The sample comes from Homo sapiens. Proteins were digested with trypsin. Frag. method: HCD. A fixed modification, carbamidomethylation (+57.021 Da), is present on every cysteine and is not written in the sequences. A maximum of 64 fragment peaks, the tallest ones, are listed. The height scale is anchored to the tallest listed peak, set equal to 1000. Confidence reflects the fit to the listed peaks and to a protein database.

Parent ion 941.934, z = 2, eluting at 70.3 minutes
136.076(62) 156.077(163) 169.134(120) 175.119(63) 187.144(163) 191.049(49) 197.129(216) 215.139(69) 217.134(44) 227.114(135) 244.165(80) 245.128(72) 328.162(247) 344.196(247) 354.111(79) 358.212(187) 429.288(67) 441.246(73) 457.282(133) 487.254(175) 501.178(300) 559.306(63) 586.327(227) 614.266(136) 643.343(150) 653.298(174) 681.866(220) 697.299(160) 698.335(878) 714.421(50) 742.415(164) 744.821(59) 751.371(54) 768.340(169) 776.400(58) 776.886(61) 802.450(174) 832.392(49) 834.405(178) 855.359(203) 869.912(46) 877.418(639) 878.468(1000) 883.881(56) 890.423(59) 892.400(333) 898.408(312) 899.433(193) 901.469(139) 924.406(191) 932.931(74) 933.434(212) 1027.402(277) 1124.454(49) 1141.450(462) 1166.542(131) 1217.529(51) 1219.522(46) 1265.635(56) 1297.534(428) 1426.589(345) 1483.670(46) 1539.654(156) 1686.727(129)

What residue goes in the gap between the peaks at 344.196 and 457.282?
Gap 113.086: leucine or isoleucine (L/I), residue mass 113.084.

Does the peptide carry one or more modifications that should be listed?
No, none to report.

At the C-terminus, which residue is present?
Arginine [R].

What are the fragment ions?
ion	m/z
y1	175.119
y6	653.298
y7	768.340
y8	855.359
y10	1027.402
y11	1141.450
y13	1297.534
y14	1426.589
y15	1539.654
y16	1686.727
y17(2+)	892.400
b2	197.129
b3	344.196
b4	457.282
b5	586.327
b6	643.343
b7	742.415
y17-17(2+)	883.881
a2	169.134
a4	429.288
a7	714.421
prec-18(2+)	932.931
prec-17(2+)	933.434
int(GVNG)	328.162
int(PFL)	358.212
int(PFLE)	487.254
imm(Y)	136.076

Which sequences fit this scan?
VPFLEGVNGDSDYNGSGR (prob. 99%)